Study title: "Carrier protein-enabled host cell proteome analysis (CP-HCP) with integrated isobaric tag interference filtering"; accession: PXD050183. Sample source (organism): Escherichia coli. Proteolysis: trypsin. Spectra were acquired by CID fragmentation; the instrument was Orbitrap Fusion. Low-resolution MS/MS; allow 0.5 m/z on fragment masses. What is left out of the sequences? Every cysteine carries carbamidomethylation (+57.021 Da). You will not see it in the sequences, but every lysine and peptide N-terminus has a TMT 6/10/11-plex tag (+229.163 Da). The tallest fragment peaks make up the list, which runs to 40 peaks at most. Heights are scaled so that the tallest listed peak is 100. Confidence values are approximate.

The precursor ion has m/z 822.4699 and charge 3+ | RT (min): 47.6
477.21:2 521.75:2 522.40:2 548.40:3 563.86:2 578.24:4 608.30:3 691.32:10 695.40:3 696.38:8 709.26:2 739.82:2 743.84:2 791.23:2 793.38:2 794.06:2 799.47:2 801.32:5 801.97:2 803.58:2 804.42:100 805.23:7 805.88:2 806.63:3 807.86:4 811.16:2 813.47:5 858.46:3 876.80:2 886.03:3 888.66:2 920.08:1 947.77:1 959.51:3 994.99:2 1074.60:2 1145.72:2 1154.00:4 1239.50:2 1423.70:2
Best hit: KLINDAYDSEYFATK
Match confidence: 0.90
PTMs: only the fixed ones
Elemental formula: C105[13C]12H180N21[15N]3O33
Calculated monoisotopic mass: 2464.3458 Da
Backbone bonds with an ion: 8 of 14
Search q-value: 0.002
Protein: Glycerol kinase (glpK, P0A6F4)
Protein positions: 322-336
Taxon: Escherichia coli
Observed mass: 2464.388 Da
Peak identities:
477.21 2 y2
521.75 2 b5^2+
522.40 2 n/a
548.40 3 y3
563.86 2 n/a
578.24 4 n/a
608.30 3 n/a
691.32 10 n/a
695.40 3 y4
696.38 8 b8^2+
709.26 2 n/a
739.82 2 b9^2+
743.84 2 n/a
791.23 2 n/a
793.38 2 n/a
794.06 2 n/a
799.47 2 n/a
801.32 5 n/a
801.97 2 n/a
803.58 2 n/a
804.42 100 b10^2+
805.23 7 n/a
805.88 2 n/a
806.63 3 n/a
807.86 4 n/a
811.16 2 n/a
813.47 5 b3
858.46 3 y5
876.80 2 n/a
886.03 3 b11^2+
888.66 2 n/a
920.08 1 n/a
947.77 1 n/a
959.51 3 b12^2+
994.99 2 b13^2+
1074.60 2 y7
1145.72 2 n/a
1154.00 4 n/a
1239.50 2 n/a
1423.70 2 y10